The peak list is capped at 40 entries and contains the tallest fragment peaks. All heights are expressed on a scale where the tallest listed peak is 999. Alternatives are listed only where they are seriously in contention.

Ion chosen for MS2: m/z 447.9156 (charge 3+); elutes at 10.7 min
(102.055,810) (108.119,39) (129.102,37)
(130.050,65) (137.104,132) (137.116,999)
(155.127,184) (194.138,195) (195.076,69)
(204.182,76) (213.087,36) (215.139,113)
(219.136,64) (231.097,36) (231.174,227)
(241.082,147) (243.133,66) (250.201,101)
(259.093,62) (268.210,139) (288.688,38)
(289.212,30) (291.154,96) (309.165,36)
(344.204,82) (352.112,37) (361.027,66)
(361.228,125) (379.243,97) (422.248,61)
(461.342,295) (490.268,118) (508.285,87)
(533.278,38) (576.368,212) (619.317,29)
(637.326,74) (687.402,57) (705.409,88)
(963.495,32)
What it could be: {"K(+8)LEEEEDGK(+8)LK(+8)": "high, 99%"}
Mods: a heavy SILAC label on K1, a heavy SILAC label on K9 and a heavy SILAC label on K11
Formula: C38[13C]18H96N8[15N]6O22
Theoretical neutral mass: 1340.7250 Da
Precursor mass error: +0.0 ppm
From protein: DNA topoisomerase 1 (TOP1, P11387)
Position in protein: 164-174
Taxon: Homo sapiens
Residues the ladder does not order: K1-L2, G8-K9
Labelled peaks: y1 = 155.127, y2 = 268.210, y4 = 461.342, y4^2 = 231.174, y5 = 576.368, y5^2 = 288.688, y6 = 705.409, y8 = 963.495, b2 = 250.201, b3 = 379.243, b4 = 508.285, b5 = 637.326, y1-H2O = 137.116, y6-H2O = 687.402, y6-H2O^2 = 344.204, b3-H2O = 361.228, b5-H2O = 619.317, int(DGK(+8)) = 309.165, int(DGK(+8)L) = 422.248, E immonium = 102.055

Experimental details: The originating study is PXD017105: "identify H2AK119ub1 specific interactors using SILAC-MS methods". The material is from Homo sapiens. Conditions of this sample: strain: HEK293T; material: nuclear extract pull-down; extract: mononucleosome pull-down, in-gel digest; bait: H2AK119ub1 mononucleosome and unmodified H2A mononucleosome mixed. For digestion, trypsin was used. Acquisition: HCD on Q Exactive.